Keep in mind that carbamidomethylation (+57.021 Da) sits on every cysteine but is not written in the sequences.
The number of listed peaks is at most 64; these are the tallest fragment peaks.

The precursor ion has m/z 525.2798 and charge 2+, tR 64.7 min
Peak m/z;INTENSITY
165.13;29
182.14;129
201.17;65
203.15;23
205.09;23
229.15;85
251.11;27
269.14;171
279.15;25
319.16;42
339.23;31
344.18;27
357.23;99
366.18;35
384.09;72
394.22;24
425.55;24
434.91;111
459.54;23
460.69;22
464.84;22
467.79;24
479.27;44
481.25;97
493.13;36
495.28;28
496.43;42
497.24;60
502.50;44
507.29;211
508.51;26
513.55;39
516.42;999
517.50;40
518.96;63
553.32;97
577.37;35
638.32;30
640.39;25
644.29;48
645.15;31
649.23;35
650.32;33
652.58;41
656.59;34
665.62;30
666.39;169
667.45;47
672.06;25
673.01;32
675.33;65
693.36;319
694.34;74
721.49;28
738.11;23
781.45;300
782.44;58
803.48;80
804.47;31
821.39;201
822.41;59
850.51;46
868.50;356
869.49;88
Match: DLKPVLDSY
How sure: 0.99
Alternative assignments: none
Modified residues: none
Elemental formula: C48H76N10O16
Error: +0.9 ppm
Source protein: Tumor susceptibility gene 101 protein (TSG101, Q99816)
Protein positions: 34-42
Cleavage: one end was not made by the enzyme
Residues whose order the peaks leave open: D1-L2, P4-V5
Labelled peaks: y1 = 182.14, a2 = 201.17, b2 = 229.15, y2-H2O = 251.11, y2 = 269.14, b3-H2O = 339.23, b3 = 357.23, y3-H2O = 366.18, y3 = 384.09, b8²⁺ = 434.91, y4-H2O = 479.27, y4 = 497.24, prec-H2O²⁺ = 516.42, b5 = 553.32, b6 = 666.39, b6 isotope = 667.45, y6-H2O = 675.33, y6 = 693.36, y6 isotope = 694.34, b7 = 781.45, b7 isotope = 782.44, y7-H2O = 803.48, y7 = 821.39, y7 isotope = 822.41, b8-H2O = 850.51, b8 = 868.50, b8 isotope = 869.49

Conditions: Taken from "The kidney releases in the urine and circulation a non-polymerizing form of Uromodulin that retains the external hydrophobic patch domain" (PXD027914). Source organism: Homo sapiens. Sample details: method: Orbitrap Fusion Lumos, chymotrypsin digest, CID. Proteins were cut into peptides with chymotrypsin. Fragmentation technique: CID. Expect fragment mass errors of up to 0.5 m/z.